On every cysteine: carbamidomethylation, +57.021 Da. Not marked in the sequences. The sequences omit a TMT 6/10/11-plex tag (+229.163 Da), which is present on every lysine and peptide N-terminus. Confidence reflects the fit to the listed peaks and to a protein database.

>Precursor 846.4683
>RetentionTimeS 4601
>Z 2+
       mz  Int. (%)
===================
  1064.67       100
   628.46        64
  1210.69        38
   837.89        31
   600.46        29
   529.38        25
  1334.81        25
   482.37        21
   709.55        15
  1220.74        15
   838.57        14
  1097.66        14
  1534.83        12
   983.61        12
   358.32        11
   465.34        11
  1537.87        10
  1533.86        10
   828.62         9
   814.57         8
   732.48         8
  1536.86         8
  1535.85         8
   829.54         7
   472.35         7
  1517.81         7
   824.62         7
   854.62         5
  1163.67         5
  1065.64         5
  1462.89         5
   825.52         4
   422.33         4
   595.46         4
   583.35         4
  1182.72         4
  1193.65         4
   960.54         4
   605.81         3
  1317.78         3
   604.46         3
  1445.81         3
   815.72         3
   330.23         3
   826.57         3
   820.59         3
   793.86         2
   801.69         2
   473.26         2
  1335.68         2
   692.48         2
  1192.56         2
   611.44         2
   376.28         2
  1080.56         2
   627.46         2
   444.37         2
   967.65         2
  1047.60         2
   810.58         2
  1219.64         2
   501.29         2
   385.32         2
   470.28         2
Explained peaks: 385.32 [y(3)], 482.37 [y(4)], 595.46 [y(5)], 709.55 [y(6)], 838.57 [y(7)], 967.65 [y(8)], 1064.67 [y(9)], 1163.67 [y(10)], 1220.74 [y(11)], 1334.81 [y(12)], 358.32 [b(1)], 472.35 [b(2)], 529.38 [b(3)], 628.46 [b(4)], 854.62 [b(6)], 983.61 [b(7)], 1097.66 [b(8)], 1210.69 [b(9)], 1517.81 [b(12)], 465.34 [y(4)-NH3], 692.48 [y(6)-NH3], 820.59 [y(7)-H2O], 1047.60 [y(9)-NH3], 1317.78 [y(12)-NH3], 611.44 [b(4)-NH3], 1080.56 [b(8)-NH3], 1193.65 [b(9)-NH3], 330.23 [a(1)], 444.37 [a(2)], 501.29 [a(3)], 600.46 [a(4)], 1182.72 [a(9)], 837.89 [prec-H2O(2+)], 473.26 [b(2) iso1], 1065.64 [y(9) iso1], 1335.68 [y(12) iso1]
Sequences that fit:
- QNGVPEENLPPIR | 99%
Calculated mass: 1690.9205 Da
Share of listed intensity explained: 78%
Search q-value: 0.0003
Species: Homo sapiens
Neutral mass: 1690.922 Da

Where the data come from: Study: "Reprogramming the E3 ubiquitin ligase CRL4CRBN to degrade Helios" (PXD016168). The sample was taken from Homo sapiens. Sample conditions: run type: fraction series; strain: Jurkat; material: cells; health: T-cell acute lymphoblastic leukemia cell line; time: 4 hours; tmt channels: vehicle (DMSO) x3, ALV1 1 µM, ALV2 1 µM; fraction: 13. Proteins were proteolysed with trypsin. Instrument = Orbitrap Fusion Lumos; fragmentation = CID. The fragment scans are low resolution (about ±0.5 m/z).